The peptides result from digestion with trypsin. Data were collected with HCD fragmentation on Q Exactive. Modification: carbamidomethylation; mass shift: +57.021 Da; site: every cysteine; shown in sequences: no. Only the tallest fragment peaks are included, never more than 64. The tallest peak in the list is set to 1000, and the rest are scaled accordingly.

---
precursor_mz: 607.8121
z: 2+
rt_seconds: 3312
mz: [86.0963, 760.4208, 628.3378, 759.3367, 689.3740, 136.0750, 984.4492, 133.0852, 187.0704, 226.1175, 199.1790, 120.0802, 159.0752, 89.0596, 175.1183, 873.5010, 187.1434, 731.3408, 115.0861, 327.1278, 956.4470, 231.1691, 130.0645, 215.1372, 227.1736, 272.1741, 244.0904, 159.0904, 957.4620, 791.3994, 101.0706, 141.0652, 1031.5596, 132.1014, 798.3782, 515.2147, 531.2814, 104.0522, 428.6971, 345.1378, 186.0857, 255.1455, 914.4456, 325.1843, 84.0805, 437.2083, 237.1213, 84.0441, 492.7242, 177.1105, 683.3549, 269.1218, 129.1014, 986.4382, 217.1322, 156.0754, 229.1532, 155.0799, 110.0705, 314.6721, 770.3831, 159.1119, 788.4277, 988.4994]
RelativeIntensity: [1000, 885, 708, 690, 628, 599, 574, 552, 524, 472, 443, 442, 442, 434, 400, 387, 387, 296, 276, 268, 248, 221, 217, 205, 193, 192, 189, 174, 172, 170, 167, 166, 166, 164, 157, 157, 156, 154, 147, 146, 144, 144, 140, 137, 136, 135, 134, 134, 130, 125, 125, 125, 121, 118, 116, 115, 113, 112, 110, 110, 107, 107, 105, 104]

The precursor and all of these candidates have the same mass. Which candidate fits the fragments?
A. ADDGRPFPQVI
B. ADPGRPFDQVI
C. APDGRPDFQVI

It is A, ADDGRPFPQVI.

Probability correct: 0.99
What each peak is:
  86.10 imm. L/I
  759.34 b7
  984.45 b9
  187.07 b2
  120.08 imm. F
  159.08 a2
  731.34 a7
  956.45 a9
  231.17 y2
  101.07 imm. Q
  132.10 y1
  515.21 b5
  428.70 b8++
  325.18 internal PQV
  84.04 imm. Q-NH3
  492.72 b9++